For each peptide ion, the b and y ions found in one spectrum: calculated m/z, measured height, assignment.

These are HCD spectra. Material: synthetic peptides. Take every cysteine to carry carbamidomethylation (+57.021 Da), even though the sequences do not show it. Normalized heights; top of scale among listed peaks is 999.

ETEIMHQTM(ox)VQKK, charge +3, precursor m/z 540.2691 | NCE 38
147.11: 695 y1;
231.10: 500 b2;
275.21: 597 y2;
403.27: 207 y3;
502.33: 207 y4;
508.27: 999 y8^2+;
573.79: 609 y9^2+;
630.33: 292 y10^2+;
649.37: 158 y5;
694.85: 183 y11^2+;
741.32: 158 b6;
750.42: 414 y6;
869.38: 97 b7;
878.48: 524 y7;
1015.54: 183 y8

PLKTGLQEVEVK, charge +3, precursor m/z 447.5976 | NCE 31
147.11: 769 y1;
211.14: 160 b2;
237.65: 20 y4^2+;
246.18: 999 y2;
249.16: 20 b5^2+;
305.70: 110 b6^2+;
339.24: 100 b3;
366.20: 40 y6^2+;
369.73: 80 b7^2+;
375.22: 220 y3;
422.74: 20 y7^2+;
434.25: 310 b8^2+;
440.29: 60 b4;
474.29: 390 y4;
483.78: 130 b9^2+;
497.31: 80 b5;
548.31: 180 b10^2+;
565.82: 470 y10^2+;
603.33: 599 y5;
610.39: 100 b6;
622.37: 410 y11^2+;
731.39: 250 y6;
738.45: 40 b7;
844.48: 30 y7;
867.49: 130 b8;
901.50: 120 y8;
966.56: 40 b9;
1002.55: 310 y9;
1095.60: 60 b10

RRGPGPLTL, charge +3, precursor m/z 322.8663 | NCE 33
132.10: 470 y1;
157.11: 20 b2^2+;
185.62: 70 b3^2+;
233.15: 90 y2;
234.15: 30 b4^2+;
262.66: 999 b5^2+;
311.18: 659 b6^2+;
313.21: 30 b2;
367.72: 330 b7^2+;
370.23: 20 b3;
418.25: 30 b8^2+;
467.28: 10 b4;
524.31: 50 b5;
621.36: 120 b6;
734.44: 20 b7

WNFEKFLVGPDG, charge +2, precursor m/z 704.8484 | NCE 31
191.07: 60 y2;
288.12: 909 y3;
301.13: 370 b2;
345.14: 999 y4;
444.21: 200 y5;
448.20: 100 b3;
577.24: 70 b4;
667.33: 20 b11^2+;
704.36: 70 y7;
705.34: 70 b5;
832.46: 130 y8;
852.40: 120 b6;
961.50: 130 y9;
965.49: 140 b7;
1064.56: 160 b8;
1108.57: 230 y10;
1121.58: 70 b9;
1222.61: 90 y11

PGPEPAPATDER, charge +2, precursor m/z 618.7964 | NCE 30
155.08: 110 b2;
175.12: 40 y1;
252.13: 30 b3;
304.16: 320 y2;
344.67: 70 y6^2+;
381.18: 410 b4;
428.71: 170 y8^2+;
478.23: 10 b5;
520.24: 10 y4;
541.76: 160 y10^2+;
549.27: 60 b6;
570.27: 70 y11^2+;
688.33: 230 y6;
759.36: 50 y7;
856.42: 999 y8;
933.43: 140 b10;
985.46: 50 y9;
1082.51: 40 y10;
1139.53: 80 y11

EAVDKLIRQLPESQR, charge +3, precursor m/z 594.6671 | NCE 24
201.09: 353 b2;
300.16: 59 b3;
308.66: 176 y5^2+;
390.21: 118 y3;
415.18: 118 b4;
463.28: 59 b8^2+;
507.28: 176 y8^2+;
527.31: 118 b9^2+;
563.82: 353 y9^2+;
583.85: 529 b10^2+;
616.30: 940 y5;
620.36: 646 y10^2+;
684.41: 588 y11^2+;
696.90: 59 b12^2+;
741.92: 999 y12^2+;
791.46: 646 y13^2+;
826.98: 59 y14^2+

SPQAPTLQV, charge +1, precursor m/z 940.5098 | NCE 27
246.14: 40 y2;
313.15: 40 b3;
359.23: 40 y3;
384.19: 240 b4;
481.24: 30 b5;
557.33: 999 y5;
582.29: 90 b6;
628.37: 240 y6;
695.37: 310 b7;
756.43: 40 y7;
823.43: 240 b8;
853.48: 40 y8

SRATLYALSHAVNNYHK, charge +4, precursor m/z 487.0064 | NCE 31
147.11: 160 y1;
208.62: 20 b4^2+;
244.14: 20 b2;
265.16: 20 b5^2+;
284.17: 130 y2;
315.18: 40 b3;
328.17: 10 y8^3+;
346.69: 20 b6^2+;
357.18: 20 y9^3+;
382.21: 10 b7^2+;
391.21: 30 b11^3+;
394.87: 40 y10^3+;
416.23: 559 b4;
418.55: 30 y11^3+;
423.22: 20 y7^2+;
447.24: 40 y3;
472.91: 40 y12^3+;
491.75: 300 y8^2+;
529.31: 999 b5;
535.26: 400 y9^2+;
544.28: 10 y14^3+;
550.80: 20 b10^2+;
561.28: 40 y4;
586.31: 50 b11^2+;
591.80: 300 y10^2+;
627.32: 659 y11^2+;
675.32: 80 y5;
692.37: 230 b6;
692.87: 20 b13^2+;
708.85: 250 y12^2+;
763.41: 110 b7;
765.40: 20 y13^2+;
774.39: 100 y6;
845.43: 180 y7;
982.49: 30 y8;
1069.52: 50 y9

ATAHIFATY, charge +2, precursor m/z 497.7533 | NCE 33
173.09: 100 b2;
182.08: 999 y1;
283.13: 390 y2;
381.19: 549 b4;
494.27: 460 b5;
641.34: 370 b6;
712.38: 350 b7;
813.43: 80 b8

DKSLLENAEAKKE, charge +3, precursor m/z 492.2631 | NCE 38
148.06: 310 y1;
238.15: 50 y4^2+;
244.13: 270 b2;
276.16: 999 y2;
279.17: 10 b5^2+;
302.67: 20 y5^2+;
331.16: 150 b3;
338.19: 70 y6^2+;
395.21: 40 y7^2+;
404.25: 270 y3;
436.23: 20 b8^2+;
444.25: 300 b4;
459.73: 30 y8^2+;
475.29: 340 y4;
516.27: 50 y9^2+;
557.33: 150 b5;
604.33: 200 y5;
616.33: 20 y11^2+;
675.37: 150 y6;
686.37: 90 b6;
789.41: 120 y7;
800.41: 60 b7;
871.45: 10 b8;
918.45: 80 y8;
1031.54: 40 y9

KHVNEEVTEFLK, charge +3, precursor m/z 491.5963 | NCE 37
147.11: 569 y1;
240.14: 70 b4^2+;
260.20: 609 y2;
266.16: 310 b2;
304.66: 100 b5^2+;
319.18: 20 y5^2+;
365.23: 340 b3;
369.18: 180 b6^2+;
407.27: 649 y3;
479.27: 100 b4;
536.31: 320 y4;
608.32: 230 b5;
637.36: 999 y5;
736.42: 350 y6;
737.36: 340 b6;
836.43: 50 b7;
865.47: 60 y7;
1066.52: 40 b9

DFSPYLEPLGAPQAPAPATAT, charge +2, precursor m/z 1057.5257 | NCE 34
120.07: 30 y1;
191.10: 30 y2;
263.10: 80 b2;
292.15: 90 y3;
350.13: 90 b3;
363.19: 20 y4;
447.19: 60 b4;
460.24: 999 y5;
531.28: 50 y6;
610.25: 50 b5;
628.33: 440 y7;
699.37: 150 y8;
723.33: 90 b6;
852.38: 110 b7;
924.48: 280 y10;
995.52: 20 y11;
1062.51: 10 b9;
1119.54: 20 b10;
1190.57: 70 b11;
1262.67: 60 y14

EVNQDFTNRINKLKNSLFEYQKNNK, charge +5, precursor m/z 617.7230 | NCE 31
147.11: 320 y1;
229.12: 759 b2;
252.15: 80 y4^2+;
261.16: 240 y2;
316.18: 80 y5^2+;
343.16: 80 b3;
375.20: 679 y3;
397.71: 879 y6^2+;
462.23: 240 y7^2+;
503.29: 759 y4;
504.93: 120 y12^3+;
535.77: 599 y8^2+;
542.63: 240 y13^3+;
585.32: 280 y14^3+;
592.31: 280 y9^2+;
623.34: 200 y15^3+;
631.35: 559 y5;
635.82: 240 y10^2+;
661.03: 80 y16^3+;
692.85: 719 y11^2+;
751.08: 120 y18^3+;
756.89: 599 y12^2+;
784.76: 480 y19^3+;
794.42: 759 y6;
813.44: 320 y13^2+;
833.79: 519 y20^3+;
861.44: 200 b21^3+;
872.13: 999 y21^3+;
877.48: 120 y14^2+;
923.46: 480 y7;
934.50: 120 y15^2+;
1070.53: 400 y8